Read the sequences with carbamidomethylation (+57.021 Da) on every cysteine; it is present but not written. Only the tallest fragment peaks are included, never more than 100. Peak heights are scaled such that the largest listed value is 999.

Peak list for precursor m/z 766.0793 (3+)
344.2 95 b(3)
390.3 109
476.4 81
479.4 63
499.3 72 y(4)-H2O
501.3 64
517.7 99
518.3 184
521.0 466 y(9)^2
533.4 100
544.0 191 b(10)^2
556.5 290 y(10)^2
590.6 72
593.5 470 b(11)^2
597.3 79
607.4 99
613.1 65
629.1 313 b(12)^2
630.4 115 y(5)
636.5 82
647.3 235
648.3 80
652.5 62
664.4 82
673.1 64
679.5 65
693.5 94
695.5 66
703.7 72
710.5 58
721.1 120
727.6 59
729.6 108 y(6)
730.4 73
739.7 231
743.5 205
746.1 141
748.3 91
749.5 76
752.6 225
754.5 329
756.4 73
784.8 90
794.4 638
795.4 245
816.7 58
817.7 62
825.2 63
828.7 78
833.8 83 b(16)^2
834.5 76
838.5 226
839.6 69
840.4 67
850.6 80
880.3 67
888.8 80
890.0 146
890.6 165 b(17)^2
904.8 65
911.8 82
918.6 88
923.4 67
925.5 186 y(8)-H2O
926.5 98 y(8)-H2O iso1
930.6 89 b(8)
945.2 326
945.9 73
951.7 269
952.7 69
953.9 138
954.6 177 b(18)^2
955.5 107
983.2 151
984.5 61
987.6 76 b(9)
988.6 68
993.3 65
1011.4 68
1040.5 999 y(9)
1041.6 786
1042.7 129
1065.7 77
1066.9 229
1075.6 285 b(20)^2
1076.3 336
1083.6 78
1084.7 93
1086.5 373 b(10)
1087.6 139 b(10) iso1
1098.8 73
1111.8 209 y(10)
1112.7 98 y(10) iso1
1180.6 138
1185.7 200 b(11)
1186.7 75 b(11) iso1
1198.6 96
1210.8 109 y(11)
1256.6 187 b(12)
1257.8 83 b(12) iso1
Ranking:
  TLEWSEALGVVAPDVVIQLEK: strong, 90%
Calculated mass: 2295.2362 Da; Precursor mass error: -8.8 ppm; Backbone bonds with an ion: 11 of 20; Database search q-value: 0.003; Source protein: Uncharacterized protein (Tb09.211.0950, Q38E61); Location: 832-852

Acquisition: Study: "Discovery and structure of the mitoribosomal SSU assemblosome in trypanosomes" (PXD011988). The sample analysed here came from Trypanosoma brucei brucei TREU927. Affinity-purified small subunit assembly intermediate of the Trypanosoma brucei mitochondrial ribosome was analysed by LC-MS/MS to inventory mitoribosomal proteins and maturation factors. The inventory supported a cryo-EM structure. No comparison groups are designed. Experimental condition: strain: TREU927; material: affinity-purified mitoribosomal small subunit assembly intermediate. Enzyme used for proteolysis: trypsin. The experiment used LTQ Orbitrap Elite as its mass spectrometer. Low-resolution MS/MS; allow 0.5 m/z on fragment masses.